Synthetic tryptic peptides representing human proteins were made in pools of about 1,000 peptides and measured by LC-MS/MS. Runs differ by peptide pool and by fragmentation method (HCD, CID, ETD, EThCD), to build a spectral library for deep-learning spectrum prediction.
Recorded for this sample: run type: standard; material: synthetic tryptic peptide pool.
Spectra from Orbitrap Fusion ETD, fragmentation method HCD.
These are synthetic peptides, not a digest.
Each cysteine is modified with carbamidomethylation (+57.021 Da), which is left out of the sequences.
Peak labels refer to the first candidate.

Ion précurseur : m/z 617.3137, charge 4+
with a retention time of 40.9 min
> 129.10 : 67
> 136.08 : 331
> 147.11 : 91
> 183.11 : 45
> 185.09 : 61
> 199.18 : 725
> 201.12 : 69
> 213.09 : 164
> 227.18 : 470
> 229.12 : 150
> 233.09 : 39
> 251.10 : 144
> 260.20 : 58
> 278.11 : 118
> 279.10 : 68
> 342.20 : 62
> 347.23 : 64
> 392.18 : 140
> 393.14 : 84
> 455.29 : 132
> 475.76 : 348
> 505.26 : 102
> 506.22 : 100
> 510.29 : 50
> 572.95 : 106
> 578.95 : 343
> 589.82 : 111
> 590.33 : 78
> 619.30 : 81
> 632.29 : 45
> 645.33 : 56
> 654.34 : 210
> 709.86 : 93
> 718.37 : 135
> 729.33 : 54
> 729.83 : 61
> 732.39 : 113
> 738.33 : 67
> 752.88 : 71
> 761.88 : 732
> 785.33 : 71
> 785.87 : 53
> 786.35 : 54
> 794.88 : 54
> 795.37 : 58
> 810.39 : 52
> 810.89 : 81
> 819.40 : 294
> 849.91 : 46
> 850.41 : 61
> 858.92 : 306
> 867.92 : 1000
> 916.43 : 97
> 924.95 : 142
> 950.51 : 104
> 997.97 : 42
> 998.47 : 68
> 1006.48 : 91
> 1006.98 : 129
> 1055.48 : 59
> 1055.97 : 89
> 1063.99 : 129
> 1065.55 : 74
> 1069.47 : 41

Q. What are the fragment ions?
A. 129.10 is y1-H2O | 136.08 is imm. Y | 147.11 is y1 | 183.11 is int SI-H2O | 185.09 is int PD-CO | 199.18 is a2 | 201.12 is int SI | 213.09 is int PD | 227.18 is b2 | 229.12 is int ID | 233.09 is int YS-H2O | 251.10 is int YS | 260.20 is y2 | 278.11 is int YN | 279.10 is int DY | 342.20 is int LID | 347.23 is y3 | 392.18 is int IDY | 393.14 is int DYN | 455.29 is b4 | 475.76 is y7^2 | 505.26 is int LIDY | 506.22 is int IDYN | 510.29 is y4 | 578.95 is y14^3 | 589.82 is y9^2 | 590.33 is y9^2 M+1 | 645.33 is y10-H2O^2 | 654.34 is y10^2 | 709.86 is y11-NH3^2 | 718.37 is y11^2 | 732.39 is b6 | 752.88 is y12-H2O^2 | 761.88 is y12^2 | 810.39 is y13-H2O^2 | 810.89 is y13-NH3^2 | 819.40 is y13^2 | 858.92 is y14-H2O^2 | 867.92 is y14^2 | 916.43 is y15-NH3^2 | 924.95 is y15^2 | 950.51 is y7 | 997.97 is y16-NH3^2 | 998.47 is y16-NH3^2 M+1 | 1006.48 is y16^2 | 1006.98 is y16^2 M+1 | 1055.48 is y17-NH3^2 | 1055.97 is y17-NH3^2 M+1 | 1063.99 is y17^2 | 1065.55 is y8

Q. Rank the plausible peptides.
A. LLIDYNPDSQELDFRHYSIK
Estimated confidence: 99%

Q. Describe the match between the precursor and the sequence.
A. The m/z should be 617.3129 in theory, so the error is +1.2 ppm.